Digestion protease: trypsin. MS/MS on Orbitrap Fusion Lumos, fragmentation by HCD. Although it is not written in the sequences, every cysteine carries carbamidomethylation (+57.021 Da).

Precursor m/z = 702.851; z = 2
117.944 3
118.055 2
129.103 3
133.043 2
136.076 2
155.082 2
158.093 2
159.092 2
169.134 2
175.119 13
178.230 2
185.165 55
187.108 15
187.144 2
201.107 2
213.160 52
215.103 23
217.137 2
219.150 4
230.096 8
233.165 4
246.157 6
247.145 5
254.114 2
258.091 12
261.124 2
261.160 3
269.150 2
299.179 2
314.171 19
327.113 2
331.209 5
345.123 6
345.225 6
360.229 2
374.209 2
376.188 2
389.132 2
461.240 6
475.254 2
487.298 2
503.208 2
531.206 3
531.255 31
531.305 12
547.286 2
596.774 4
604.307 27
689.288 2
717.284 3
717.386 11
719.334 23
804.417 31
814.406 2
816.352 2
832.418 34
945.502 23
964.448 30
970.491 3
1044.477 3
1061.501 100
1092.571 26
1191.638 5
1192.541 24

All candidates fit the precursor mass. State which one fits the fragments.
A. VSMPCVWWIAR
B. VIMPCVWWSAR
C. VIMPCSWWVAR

The answer is C.

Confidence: 99%
Peak labels: y1 (175.119), y2 (246.157), y3 (345.225), y4 (531.305), y5 (717.386), y6 (804.417), y7 (964.448), y8 (1061.501), y8++ (531.255), y9 (1192.541), y9++ (596.774), b2 (213.160), y1-NH3 (158.093), y8-NH3 (1044.477), a2 (185.165), int. PC-CO (230.096), int. PC (258.091), int. PCS-H2O (327.113), int. PCS (345.123), int. MPC (389.132), int. PCSW (531.206), int. PCSWW (717.284), int. PCSWWV (816.352), C(cam) immonium (133.043), W immonium (159.092)
Looks chimeric with: DVVFLLDGSEGVR (2+, m/z 703.37): b2 (215.103), b3 (314.171), y3 (331.209), b4 (461.240), y5 (547.286), y6 (604.307), y7 (719.334), y8 (832.418), y9 (945.502), y10 (1092.571), y11 (1191.638)